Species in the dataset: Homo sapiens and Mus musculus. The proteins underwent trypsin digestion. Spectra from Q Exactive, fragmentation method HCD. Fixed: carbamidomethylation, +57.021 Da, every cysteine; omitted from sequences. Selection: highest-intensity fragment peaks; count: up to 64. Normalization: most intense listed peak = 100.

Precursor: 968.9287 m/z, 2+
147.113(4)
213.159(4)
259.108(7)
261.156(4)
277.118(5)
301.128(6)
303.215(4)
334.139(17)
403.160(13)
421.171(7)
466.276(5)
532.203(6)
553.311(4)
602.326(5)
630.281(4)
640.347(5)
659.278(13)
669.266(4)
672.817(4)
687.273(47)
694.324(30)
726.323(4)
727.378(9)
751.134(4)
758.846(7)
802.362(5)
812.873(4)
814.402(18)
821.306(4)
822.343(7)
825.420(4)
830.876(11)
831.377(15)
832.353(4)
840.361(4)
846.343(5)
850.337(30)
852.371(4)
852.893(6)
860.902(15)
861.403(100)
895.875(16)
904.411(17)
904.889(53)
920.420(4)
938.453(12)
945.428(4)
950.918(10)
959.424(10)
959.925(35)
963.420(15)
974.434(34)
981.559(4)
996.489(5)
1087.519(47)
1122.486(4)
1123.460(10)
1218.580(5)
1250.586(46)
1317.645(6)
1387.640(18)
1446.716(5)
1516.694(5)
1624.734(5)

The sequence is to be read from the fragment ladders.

Precursor (2+) at m/z 968.9287: neutral mass 1935.843 Da.

y ions, from the C-terminus, starting at water plus a proton (19.018):
y1 147.113: +128.095 = K
y2 303.215: +156.102 = R
y3 466.276: +163.061 = Y
y4 553.311: +87.035 = S
y5 640.347: +87.036 = S
y6 727.378: +87.031 = S
y7 814.402: +87.024 = S
y8 974.434: +160.032 = C(+57.02)
y9 1087.519: +113.085 = L/I
y10 1250.586: +163.067 = Y
y11 1387.640: +137.054 = H
y12 1516.694: +129.054 = E
Intact peptide (MH+) less the final y ion: 420.16 = a gap of unknown composition

From the N-terminus, the b series, with one proton (1.007) as its origin:
b2 277.118: +276.111 = a gap that fits E + F (order open)
b3 334.139: +57.021 = G
b4 421.171: +87.032 = S
b6 687.273: +266.102 = a gap that fits E + H (order open)
b7 850.337: +163.064 = Y
b8 963.420: +113.083 = L/I
b9 1123.460: +160.040 = C(+57.02)

Sequence with mass gaps: [276.111]GSEHYLCSSSSYRK. Each L may be isoleucine.

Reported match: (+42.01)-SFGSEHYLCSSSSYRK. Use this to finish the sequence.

276.111: (+42.01)-SF, 276.111 by calculation
The peptide's calculated mass is 1935.842 Da.

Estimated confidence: 99%
Peak assignments: 147.113: y1, 259.108: b2-H2O, 277.118: b2, 301.128: int(HY), 303.215: y2, 334.139: b3, 403.160: b4-H2O, 421.171: b4, 466.276: y3, 532.203: b5-H2O, 553.311: y4, 640.347: y5, 659.278: a6, 669.266: b6-H2O, 687.273: b6, 694.324: y11++, 727.378: y6, 758.846: y12++, 802.362: y13++, 814.402: y7, 822.343: a7, 830.876: y14++, 831.377: y14++ iso1, 850.337: b7, 895.875: b15++, 904.411: y15++, 959.925: p-H2O++, 963.420: b8, 974.434: y8, 1087.519: y9, 1123.460: b9, 1250.586: y10, 1387.640: y11, 1516.694: y12